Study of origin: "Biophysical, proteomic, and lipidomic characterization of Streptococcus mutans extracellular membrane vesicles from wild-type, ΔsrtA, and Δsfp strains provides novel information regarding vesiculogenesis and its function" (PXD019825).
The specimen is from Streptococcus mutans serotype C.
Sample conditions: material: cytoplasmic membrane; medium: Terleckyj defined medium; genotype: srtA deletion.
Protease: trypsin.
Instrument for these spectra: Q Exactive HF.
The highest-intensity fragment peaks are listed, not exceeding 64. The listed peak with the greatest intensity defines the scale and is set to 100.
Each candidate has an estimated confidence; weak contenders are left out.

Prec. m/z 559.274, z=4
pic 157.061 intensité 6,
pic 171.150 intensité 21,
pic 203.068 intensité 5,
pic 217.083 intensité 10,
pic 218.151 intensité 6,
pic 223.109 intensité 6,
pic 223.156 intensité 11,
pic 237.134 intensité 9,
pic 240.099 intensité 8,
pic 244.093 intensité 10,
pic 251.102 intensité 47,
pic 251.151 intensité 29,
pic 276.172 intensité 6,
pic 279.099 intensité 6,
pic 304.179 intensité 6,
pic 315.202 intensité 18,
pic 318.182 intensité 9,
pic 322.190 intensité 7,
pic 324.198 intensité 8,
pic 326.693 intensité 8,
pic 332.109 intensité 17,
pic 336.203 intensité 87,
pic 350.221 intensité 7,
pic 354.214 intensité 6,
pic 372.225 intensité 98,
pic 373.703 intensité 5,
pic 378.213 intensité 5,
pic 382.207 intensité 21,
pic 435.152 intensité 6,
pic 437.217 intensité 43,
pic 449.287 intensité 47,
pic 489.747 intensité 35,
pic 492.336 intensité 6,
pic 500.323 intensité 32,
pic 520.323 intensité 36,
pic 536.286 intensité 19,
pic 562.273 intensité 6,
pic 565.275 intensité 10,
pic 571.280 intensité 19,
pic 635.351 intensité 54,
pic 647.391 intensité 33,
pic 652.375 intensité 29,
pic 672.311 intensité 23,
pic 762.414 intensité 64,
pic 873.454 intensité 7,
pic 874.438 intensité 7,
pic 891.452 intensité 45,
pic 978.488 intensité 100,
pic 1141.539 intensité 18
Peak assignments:
171.150: a2+
203.068: int SD
217.083: int SE
218.151: y2+
223.109: int YS-CO
223.156: int HL-CO
237.134: int VH
244.093: int DQ
251.102: int YS
251.151: int HL
276.172: int FK
279.099: int DY
315.202: y3+
318.182: b6++
324.198: y6++
332.109: int SED
336.203: b3+
350.221: int VHL
354.214: y4-H2O+
372.225: y4+
382.207: b7++
437.217: int HLAD
449.287: b4+
489.747: b9++
500.323: y5+
520.323: b5+
562.273: y10-H2O++
571.280: y10++
635.351: b6+
647.391: y6+
672.311: b12++
762.414: y7+
873.454: b8-H2O+
874.438: b8-NH3+
978.488: b9+
1141.539: y10+
Hits:
- VVHLADQQSDYSEDFKGPAK, probability 0.99
Mods: none
Monoisotopic mass: 2233.0651 Da
Bond coverage: 14 of 19
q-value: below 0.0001
Protein match: Glycine--tRNA ligase beta subunit (glyS, Q8CWY5)
Protein's organism: Streptococcus mutans
Observed mass: 2233.067 Da
Residues whose order the peaks leave open: V1-H3, Q8-S9, Y11-S12, A19-K20